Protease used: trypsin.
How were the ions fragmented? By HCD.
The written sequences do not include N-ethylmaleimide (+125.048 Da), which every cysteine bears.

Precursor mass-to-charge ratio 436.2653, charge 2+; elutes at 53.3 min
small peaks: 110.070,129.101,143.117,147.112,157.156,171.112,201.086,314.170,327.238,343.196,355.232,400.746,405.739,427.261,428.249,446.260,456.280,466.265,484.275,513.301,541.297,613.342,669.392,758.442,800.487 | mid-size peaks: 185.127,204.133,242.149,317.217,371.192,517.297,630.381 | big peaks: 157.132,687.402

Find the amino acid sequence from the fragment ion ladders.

The precursor ion at m/z 436.2653 carries charge 2+, so its neutral mass is 870.516 Da.

y series from the C-terminal end, starting value H2O + H+ (19.018):
y1 147.112: +128.094 = K
y2 204.133: +57.021 = G
y3 317.217: +113.084 = L/I
y4 446.260: +129.043 = E
y5 517.297: +71.037 = A
y6 630.381: +113.084 = L/I
y7 687.402: +57.021 = G
y8 800.487: +113.085 = L/I
Last y ion to MH+: 71.04 = A

b ladder, starting at 1.007 for a proton, read from the N-terminus:
b2 185.127: +184.120 = maybe A + L/I; order not shown
b3 242.149: +57.022 = G
b4 355.232: +113.083 = L/I

ALGLAELGK, calculated mass 870.517 Da, is the peptide that was matched. Telling L from I takes more than these masses.

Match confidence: 99%
Peak assignments: y1-H2O+ = 129.101, LG-CO internal = 143.117, y1+ = 147.112, a2+ = 157.132, LG internal = 171.112, b2+ = 185.127, AE internal = 201.086, y2+ = 204.133, b3+ = 242.149, LAE internal = 314.170, y3+ = 317.217, a4+ = 327.238, b4+ = 355.232, GLAE internal = 371.192, y8++ = 400.746, precursor-H2O++ = 427.261, y4-H2O+ = 428.249, y4+ = 446.260, y5+ = 517.297, y6+ = 630.381, y7-H2O+ = 669.392, y7+ = 687.402, y8+ = 800.487